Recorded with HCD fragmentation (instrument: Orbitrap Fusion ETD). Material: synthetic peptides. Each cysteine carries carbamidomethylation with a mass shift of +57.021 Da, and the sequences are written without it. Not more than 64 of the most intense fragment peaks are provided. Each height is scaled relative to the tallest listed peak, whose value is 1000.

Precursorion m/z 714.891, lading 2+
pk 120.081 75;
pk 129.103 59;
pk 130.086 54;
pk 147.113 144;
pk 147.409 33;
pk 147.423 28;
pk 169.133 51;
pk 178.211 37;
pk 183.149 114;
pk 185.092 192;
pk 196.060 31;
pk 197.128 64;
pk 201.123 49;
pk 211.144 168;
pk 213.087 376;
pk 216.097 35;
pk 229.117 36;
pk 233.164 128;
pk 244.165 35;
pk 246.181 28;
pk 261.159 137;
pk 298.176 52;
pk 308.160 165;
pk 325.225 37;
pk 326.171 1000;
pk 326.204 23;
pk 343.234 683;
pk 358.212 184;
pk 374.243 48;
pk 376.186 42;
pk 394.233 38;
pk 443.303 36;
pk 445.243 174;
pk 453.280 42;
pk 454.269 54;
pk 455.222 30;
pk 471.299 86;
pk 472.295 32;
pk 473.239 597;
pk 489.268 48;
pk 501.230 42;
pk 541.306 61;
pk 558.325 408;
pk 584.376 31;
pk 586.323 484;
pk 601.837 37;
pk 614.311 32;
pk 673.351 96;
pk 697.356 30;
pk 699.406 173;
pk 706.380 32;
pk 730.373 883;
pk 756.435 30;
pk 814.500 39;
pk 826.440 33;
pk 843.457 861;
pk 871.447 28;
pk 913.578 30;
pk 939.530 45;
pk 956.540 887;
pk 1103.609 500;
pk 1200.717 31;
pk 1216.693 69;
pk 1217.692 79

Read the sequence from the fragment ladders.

Charge 2+ and m/z 714.891 put the neutral mass of the precursor at 1427.767 Da.

y series from the C-terminal end, starting value H2O + H+ (19.018):
y1 147.113: +128.095 = K
y2 246.181: +99.068 = V
y3 343.234: +97.053 = P
y5 558.325: +215.091 = tentatively N + T, or Q + S, order unknown
y6 673.351: +115.026 = D
y7 730.373: +57.022 = G
y8 843.457: +113.084 = L/I
y9 956.540: +113.083 = L/I
y10 1103.609: +147.069 = F
y11 1216.693: +113.084 = L/I
Final y -> MH+: 212.08 = tentatively D + P, order unknown

b ions: N-terminus first, starting mass one proton (1.007):
b2 213.087: +212.080 = tentatively D + P, order unknown
b3 326.171: +113.084 = L/I
b4 473.239: +147.068 = F
b5 586.323: +113.084 = L/I
b6 699.406: +113.083 = L/I
b7 756.435: +57.029 = G
b8 871.447: +115.012 = D

These singly charged ions give only part of the sequence: [gap 212.080]LFLLGD[gap 215.091]PVK. Each L may be isoleucine.

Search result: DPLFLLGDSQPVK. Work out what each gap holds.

- DP: calculated 212.080, observed 212.080
- SQ: calculated 215.091, observed 215.091
The peptide's calculated mass is 1427.766 Da.

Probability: 0.99
Peak identities: 147.113 = y1 | 246.181 = y2 | 343.234 = y3 | 558.325 = y5 | 673.351 = y6 | 730.373 = y7 | 843.457 = y8 | 956.540 = y9 | 1103.609 = y10 | 1216.693 = y11 | 213.087 = b2 | 326.171 = b3 | 473.239 = b4 | 586.323 = b5 | 699.406 = b6 | 756.435 = b7 | 871.447 = b8 | 129.103 = y1-H2O | 130.086 = y1-NH3 | 325.225 = y3-H2O | 326.204 = y3-NH3 | 453.280 = y4-H2O | 454.269 = y4-NH3 | 308.160 = b3-H2O | 185.092 = a2 | 298.176 = a3 | 445.243 = a4 | 706.380 = precursor-NH3^2 | 169.133 = internal PV-CO | 183.149 = internal PL-CO | 197.128 = internal PV | 211.144 = internal PL | 216.097 = internal SQ | 233.164 = internal LF-CO | 261.159 = internal LF | 358.212 = internal PLF | 374.243 = internal LFL | 471.299 = internal PLFL | 584.376 = internal PLFLL | 120.081 = imm. F | 472.295 = internal PLFL 13C | 1217.692 = y11 13C